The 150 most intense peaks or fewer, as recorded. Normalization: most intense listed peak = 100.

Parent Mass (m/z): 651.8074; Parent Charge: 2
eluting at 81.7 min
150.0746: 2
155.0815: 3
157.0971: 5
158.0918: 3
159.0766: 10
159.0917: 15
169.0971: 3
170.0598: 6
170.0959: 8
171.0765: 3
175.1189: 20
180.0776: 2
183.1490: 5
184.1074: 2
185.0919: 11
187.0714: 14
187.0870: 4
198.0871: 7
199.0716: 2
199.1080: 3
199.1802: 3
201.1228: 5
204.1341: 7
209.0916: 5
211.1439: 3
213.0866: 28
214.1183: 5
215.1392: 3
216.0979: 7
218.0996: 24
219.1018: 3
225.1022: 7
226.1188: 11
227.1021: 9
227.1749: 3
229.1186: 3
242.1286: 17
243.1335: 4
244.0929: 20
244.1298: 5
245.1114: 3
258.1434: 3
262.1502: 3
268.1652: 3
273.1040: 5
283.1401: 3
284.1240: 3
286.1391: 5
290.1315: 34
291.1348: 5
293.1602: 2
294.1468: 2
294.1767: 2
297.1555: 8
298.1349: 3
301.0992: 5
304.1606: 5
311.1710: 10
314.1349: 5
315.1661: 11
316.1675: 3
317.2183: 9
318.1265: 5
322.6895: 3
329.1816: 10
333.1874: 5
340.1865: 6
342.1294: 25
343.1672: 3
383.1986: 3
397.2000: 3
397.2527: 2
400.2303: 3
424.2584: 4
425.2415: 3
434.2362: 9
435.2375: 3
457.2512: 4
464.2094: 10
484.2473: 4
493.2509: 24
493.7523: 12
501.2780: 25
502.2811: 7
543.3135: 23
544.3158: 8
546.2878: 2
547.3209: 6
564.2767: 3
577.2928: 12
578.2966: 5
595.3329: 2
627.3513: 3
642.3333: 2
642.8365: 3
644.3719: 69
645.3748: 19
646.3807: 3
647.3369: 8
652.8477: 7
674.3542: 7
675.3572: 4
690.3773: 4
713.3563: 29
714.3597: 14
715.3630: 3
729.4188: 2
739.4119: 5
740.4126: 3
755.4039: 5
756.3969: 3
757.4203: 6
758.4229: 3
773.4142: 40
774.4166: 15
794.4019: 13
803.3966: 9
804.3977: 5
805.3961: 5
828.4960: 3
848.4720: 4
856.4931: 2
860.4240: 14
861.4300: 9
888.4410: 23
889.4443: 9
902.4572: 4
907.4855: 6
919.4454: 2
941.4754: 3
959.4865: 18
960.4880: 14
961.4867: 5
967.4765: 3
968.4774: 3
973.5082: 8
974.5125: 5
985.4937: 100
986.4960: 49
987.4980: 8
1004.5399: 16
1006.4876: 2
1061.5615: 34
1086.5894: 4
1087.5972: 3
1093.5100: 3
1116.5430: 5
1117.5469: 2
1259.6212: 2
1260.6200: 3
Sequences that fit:
1) WMPDEPLTASR (90%)
Chemical formula: C57H87N15O18S | Precursor mass error: -5.5 ppm | Cleavages seen: 10 of 10 | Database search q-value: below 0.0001 | Source protein: Sulfate transporter family protein (SPO3058, Q5LNZ4) | Position in protein: 20-30 | Species: Ruegeria pomeroyi | Neutral mass: 1301.600 Da | Residues whose order the peaks leave open: none
Peaks accounted for: 985.4937 is y9, 644.3719 is y6, 986.4960 is y9 isotope, 773.4142 is y7, 290.1315 is a2, 342.1294 is internal PDE, 493.2509 is y9++, 888.4410 is y8, 175.1189 is y1, 645.3748 is y6 isotope, 774.4166 is y7 isotope, 159.0917 is W immonium, 493.7523 is y9++ isotope, 889.4443 is y8 isotope, 434.2362 is y4, 987.4980 is y9 2nd isotope, 547.3209 is y5, 340.1865 is internal EPL, 1116.5430 is y10, 755.4039 is y7-H2O, 318.1265 is b2, 333.1874 is y3, 291.1348 is a2 isotope, 484.2473 is y9-H2O++, 158.0918 is y1-NH3, 322.6895 is y6++, 262.1502 is y2, 627.3513 is y6-NH3, 968.4774 is y9-H2O isotope, 646.3807 is y6 2nd isotope, 967.4765 is y9-H2O, 435.2375 is y4 isotope, 1117.5469 is y10 isotope
Apparently also in the isolation window: TREILGSVSSNDILSSDR [z=3] - 464.2094 is y4, 577.2928 is y5, 690.3773 is y6, 757.4203 is b7, 856.4931 is b8, 919.4454 is y8, 1093.5100 is y10, 1259.6212 is b12

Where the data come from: The study covers Alteromonas macleodii and Ruegeria pomeroyi DSS-3. Recorded for this sample: strain: DSS-3; material: cells; medium: glucose + acetate. Digested with trypsin. These spectra were measured on Orbitrap Fusion.